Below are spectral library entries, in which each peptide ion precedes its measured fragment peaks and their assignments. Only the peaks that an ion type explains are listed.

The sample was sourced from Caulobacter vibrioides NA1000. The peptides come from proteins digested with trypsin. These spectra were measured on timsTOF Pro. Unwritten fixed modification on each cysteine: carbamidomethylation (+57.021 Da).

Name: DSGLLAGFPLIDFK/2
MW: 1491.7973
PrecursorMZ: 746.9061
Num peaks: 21
242.075 16 b3-H2O
294.179 7 y2
345.175 25 a4
371.227 5 internal SGLL
373.172 61 b4
409.205 24 y3
439.252 17 internal PLID
458.263 9 a5
486.254 50 b5
529.295 4 a6
557.289 36 b6
586.322 7 internal PLIDF
635.375 6 y5
732.426 47 y6
737.898 4 p-H2O 2+
761.382 17 b8
879.498 27 y7
936.516 84 y8
1007.554 100 y9
1120.633 41 y10
1233.727 4 y11
Chance of being right: 99%

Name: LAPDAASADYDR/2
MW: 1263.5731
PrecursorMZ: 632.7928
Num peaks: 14
284.123 6 internal APD
355.158 7 internal APDA
453.212 4 y3
567.246 3 y11-H2O 2+
568.236 4 y4
639.271 7 y5
726.305 20 y6
779.335 1 y7-H2O
797.341 16 y7
868.379 9 y8
983.404 8 y9
1062.450 5 y10-H2O
1080.458 100 y10
1151.489 9 y11
Chance of being right: 99%

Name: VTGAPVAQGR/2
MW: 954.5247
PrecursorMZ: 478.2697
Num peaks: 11
240.134 5 b3-H2O
268.166 2 internal APV
314.180 4 y6 2+
327.165 4 internal TGAP
431.233 10 y4
530.306 10 y5
610.324 3 y6-NH3
627.355 100 y6
698.394 6 y7
755.413 69 y8
856.458 16 y9
Chance of being right: 99%

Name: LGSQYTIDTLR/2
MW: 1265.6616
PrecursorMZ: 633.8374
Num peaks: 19
258.143 6 b3
386.202 6 b4
389.249 26 y3
441.240 8 y7 2+
496.267 8 y8-H2O 2+
496.763 14 y8-NH3 2+
504.277 46 y4
521.273 6 a5
531.253 8 b5-H2O
548.781 4 y9 2+
549.265 22 b5
577.297 5 y10 2+
617.361 46 y5
718.406 90 y6
863.462 14 y7-H2O
881.467 100 y7
1009.525 14 y8
1153.595 17 y10
1266.665 73 p
Chance of being right: 99%